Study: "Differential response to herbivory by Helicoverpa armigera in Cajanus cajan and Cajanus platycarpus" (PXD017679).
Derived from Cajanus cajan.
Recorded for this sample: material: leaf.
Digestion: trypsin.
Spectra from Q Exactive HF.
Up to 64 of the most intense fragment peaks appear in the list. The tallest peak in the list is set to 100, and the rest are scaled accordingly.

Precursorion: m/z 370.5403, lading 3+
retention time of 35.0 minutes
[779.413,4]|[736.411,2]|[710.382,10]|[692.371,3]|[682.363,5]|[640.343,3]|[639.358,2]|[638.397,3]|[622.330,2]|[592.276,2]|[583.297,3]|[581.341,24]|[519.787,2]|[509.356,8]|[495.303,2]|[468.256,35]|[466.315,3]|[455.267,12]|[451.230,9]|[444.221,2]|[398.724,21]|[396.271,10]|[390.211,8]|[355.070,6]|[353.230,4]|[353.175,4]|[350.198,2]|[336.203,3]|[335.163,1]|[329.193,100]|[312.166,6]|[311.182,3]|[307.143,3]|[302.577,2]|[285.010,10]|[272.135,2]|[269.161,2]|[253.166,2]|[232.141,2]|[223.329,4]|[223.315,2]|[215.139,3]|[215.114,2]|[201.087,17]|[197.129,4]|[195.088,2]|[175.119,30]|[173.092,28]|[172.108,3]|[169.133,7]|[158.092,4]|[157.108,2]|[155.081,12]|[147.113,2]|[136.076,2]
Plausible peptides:
- AEIPVRDPGR | 99%
Modified residues: none
Monoisotopic mass: 1108.5989 Da
Precursor mass error: +0.1 ppm
Cleavages seen: 8 of 9
Protein match: 26S protease regulatory subunit 8 (KK1_000035, A0A151SGB8)
Protein positions: 514-523
Protein's organism: Cajanus cajan
Order not fixed by the main ion series: V5-R6
Interpreted peaks: 155.081 is internal-PG | 157.108 is y1-H2O | 158.092 is y1-NH3 | 169.133 is internal-PV-CO | 173.092 is a2 | 175.119 is y1 | 197.129 is internal-PV | 201.087 is b2 | 215.114 is y2-NH3 | 232.141 is y2 | 272.135 is internal-RD | 311.182 is y3-H2O | 312.166 is y3-NH3 | 329.193 is y3 | 350.198 is y6++ | 353.230 is internal-PVR | 390.211 is y7-NH3++ | 398.724 is y7++ | 444.221 is y4 | 455.267 is y8++ | 466.315 is internal-IPVR | 468.256 is internal-PVRD | 519.787 is y9++ | 583.297 is y5-NH3 | 622.330 is internal-PVRDPG | 682.363 is y6-NH3 | 779.413 is y7-NH3